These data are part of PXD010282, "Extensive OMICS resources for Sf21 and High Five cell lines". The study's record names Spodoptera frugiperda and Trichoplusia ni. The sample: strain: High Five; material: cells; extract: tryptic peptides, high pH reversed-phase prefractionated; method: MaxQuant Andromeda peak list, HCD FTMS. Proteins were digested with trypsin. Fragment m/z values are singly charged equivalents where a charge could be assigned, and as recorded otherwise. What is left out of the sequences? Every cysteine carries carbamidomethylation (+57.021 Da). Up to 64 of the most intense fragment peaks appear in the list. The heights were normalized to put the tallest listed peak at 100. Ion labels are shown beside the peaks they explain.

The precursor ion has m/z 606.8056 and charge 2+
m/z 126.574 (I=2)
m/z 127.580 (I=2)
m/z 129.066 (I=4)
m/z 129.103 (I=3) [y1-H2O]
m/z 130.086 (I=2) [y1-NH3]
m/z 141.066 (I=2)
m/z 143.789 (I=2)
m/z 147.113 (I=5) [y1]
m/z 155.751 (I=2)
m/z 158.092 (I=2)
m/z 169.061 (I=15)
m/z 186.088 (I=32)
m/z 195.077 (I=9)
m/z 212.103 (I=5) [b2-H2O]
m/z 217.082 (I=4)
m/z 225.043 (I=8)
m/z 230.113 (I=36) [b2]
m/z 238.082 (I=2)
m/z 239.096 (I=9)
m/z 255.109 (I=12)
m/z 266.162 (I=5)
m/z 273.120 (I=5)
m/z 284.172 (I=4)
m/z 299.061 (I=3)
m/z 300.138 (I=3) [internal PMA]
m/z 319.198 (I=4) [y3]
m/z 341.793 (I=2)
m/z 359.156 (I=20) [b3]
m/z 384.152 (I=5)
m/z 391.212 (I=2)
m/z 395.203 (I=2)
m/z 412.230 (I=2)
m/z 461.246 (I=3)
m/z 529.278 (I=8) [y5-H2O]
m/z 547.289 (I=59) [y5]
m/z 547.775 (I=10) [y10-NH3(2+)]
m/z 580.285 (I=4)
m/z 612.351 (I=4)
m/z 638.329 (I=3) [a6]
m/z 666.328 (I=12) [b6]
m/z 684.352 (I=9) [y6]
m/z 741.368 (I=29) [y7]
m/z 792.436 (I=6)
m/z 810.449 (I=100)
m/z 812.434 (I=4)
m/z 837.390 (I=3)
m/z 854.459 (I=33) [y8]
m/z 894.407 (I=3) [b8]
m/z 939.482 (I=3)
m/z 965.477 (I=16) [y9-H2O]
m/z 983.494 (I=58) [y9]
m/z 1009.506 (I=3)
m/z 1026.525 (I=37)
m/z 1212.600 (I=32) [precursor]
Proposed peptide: TQELGHPMATK, high
Modified residues: none | Chemical formula: C51H85N15O17S | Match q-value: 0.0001 | From protein: Geranylgeranyl pyrophosphate synthase (LOC113500426, A0A7E5W8L1) | Organism: Trichoplusia ni